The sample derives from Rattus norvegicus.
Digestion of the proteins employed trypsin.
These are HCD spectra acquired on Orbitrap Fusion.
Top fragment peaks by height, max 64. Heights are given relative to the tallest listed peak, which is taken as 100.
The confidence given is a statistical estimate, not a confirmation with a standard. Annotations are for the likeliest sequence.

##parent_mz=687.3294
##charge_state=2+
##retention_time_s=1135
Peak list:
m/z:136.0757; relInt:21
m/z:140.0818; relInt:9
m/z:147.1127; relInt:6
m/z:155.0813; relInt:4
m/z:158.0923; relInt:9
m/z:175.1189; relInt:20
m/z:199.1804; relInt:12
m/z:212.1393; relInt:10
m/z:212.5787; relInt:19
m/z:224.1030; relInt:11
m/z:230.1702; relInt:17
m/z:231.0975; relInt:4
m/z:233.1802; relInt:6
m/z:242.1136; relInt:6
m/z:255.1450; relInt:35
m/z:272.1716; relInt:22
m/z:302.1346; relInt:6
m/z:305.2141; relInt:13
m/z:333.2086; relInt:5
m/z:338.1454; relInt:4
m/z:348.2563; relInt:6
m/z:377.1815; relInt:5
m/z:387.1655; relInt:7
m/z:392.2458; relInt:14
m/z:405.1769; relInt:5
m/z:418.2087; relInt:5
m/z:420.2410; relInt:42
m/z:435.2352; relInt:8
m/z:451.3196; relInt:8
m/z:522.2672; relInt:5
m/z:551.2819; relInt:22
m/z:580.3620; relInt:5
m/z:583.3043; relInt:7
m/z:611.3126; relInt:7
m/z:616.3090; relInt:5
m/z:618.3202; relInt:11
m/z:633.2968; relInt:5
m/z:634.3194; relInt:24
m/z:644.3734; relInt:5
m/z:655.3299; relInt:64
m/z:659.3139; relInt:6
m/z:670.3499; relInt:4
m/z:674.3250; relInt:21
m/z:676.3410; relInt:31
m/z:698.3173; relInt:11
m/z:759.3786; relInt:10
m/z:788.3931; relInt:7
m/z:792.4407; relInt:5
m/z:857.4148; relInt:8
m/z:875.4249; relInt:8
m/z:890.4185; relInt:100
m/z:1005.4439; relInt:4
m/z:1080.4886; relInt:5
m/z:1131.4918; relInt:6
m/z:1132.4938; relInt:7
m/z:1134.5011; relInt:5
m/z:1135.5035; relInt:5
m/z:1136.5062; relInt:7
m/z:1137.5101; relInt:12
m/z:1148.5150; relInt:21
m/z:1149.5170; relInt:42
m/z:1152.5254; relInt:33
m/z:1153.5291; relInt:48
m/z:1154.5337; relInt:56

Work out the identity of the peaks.
| m/z | ion |
|---|---|
| 175.1189 | y1 |
| 272.1716 | y2 |
| 435.2352 | y3 |
| 522.2672 | y4 |
| 676.3410 | y6 |
| 420.2410 | b1 |
| 551.2819 | b2 |
| 698.3173 | b3 |
| 158.0923 | y1-NH3 |
| 255.1450 | y2-NH3 |
| 418.2087 | y3-NH3 |
| 659.3139 | y6-NH3 |
| 759.3786 | y7-CH4SO |
| 890.4185 | y8-CH4SO |
| 634.3194 | b3-CH4SO |
| 788.3931 | b5-CH4SO |
| 875.4249 | b6-CH4SO |
| 392.2458 | a1 |
| 655.3299 | precursor-CH4SO^2+ |
| 224.1030 | int PGS-H2O |
| 242.1136 | int PGS |
| 405.1769 | int PGSY |
| 136.0757 | Imm-Y |
| 305.2141 | tag ion |

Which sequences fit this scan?
- (+304.21)-DMM(+15.99)PGSYPR (0.98)

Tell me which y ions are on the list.
y1, y2, y3, y4 and y6.